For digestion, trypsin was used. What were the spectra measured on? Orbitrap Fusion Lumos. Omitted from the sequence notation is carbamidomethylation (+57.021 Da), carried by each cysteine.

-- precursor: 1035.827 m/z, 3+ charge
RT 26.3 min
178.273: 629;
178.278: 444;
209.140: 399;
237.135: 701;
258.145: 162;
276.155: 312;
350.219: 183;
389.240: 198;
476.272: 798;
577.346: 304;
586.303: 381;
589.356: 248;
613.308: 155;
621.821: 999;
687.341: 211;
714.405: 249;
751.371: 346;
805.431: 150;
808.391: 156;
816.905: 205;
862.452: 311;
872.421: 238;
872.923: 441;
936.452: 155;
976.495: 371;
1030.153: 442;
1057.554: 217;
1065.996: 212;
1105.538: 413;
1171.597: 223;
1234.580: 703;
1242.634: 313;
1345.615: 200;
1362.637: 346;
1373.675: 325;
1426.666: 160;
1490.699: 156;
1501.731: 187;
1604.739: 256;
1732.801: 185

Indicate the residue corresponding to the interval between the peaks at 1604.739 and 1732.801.
Taking the difference yields 128.062, in agreement with glutamine (Q), residue mass 128.059.

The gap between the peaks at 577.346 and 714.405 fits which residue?
Subtraction gives 137.059, which matches the residue mass of histidine (H) (137.059).

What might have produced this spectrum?
HVINIHTGNANAMQNQQEENGSEISIEK
Probability correct: 99%

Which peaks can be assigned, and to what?
276.155 is y(2) +EK, 389.240 is y(3) +I, 476.272 is y(4) +S, 589.356 is y(5) +I, 805.431 is y(7) +SE, 862.452 is y(8) +G, 976.495 is y(9) +N, 1105.538 is y(10) +E, 1234.580 is y(11) +E, 1362.637 is y(12) +Q, 1490.699 is y(13) +Q, 1604.739 is y(14) +N, 1732.801 is y(15) +Q, 237.135 is b(2) +HV, 350.219 is b(3) +I, 577.346 is b(5) +NI, 714.405 is b(6) +H, 1057.554 is b(10), 1171.597 is b(11) +N, 586.303 is b(11)^2, 1242.634 is b(12) +A, 621.821 is b(12)^2, 1373.675 is b(13) +M, 687.341 is b(13)^2, 1501.731 is b(14) +Q, 751.371 is b(14)^2, 808.391 is b(15)^2 +N, 872.421 is b(16)^2 +Q, 936.452 is b(17)^2 +Q, 258.145 is y(2)-H2O, 1345.615 is y(12)-NH3, 1426.666 is y(26)-NH3^2, 613.308 is b(12)-NH3^2, 209.140 is a(2), 1030.153 is precursor-NH3^3, 872.923 is b(16)^2 13C

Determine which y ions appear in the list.
y2, y3, y4, y5, y7, y8, y9, y10, y11, y12, y13, y14 and y15.